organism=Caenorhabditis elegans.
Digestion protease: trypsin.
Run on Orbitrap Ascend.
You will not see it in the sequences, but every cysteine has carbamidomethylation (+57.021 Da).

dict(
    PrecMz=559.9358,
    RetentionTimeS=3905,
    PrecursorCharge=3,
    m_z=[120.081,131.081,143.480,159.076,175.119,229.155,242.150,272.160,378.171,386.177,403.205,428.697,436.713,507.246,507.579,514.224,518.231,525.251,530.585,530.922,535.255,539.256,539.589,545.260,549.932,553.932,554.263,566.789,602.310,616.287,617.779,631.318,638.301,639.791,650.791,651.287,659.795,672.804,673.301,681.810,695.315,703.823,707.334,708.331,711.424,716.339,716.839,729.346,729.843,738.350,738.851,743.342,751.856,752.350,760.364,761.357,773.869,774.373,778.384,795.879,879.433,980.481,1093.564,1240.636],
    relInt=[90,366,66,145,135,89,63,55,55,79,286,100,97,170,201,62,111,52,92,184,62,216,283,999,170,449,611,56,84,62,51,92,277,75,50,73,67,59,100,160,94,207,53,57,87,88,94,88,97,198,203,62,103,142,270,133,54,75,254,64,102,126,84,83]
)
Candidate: no peptide assigned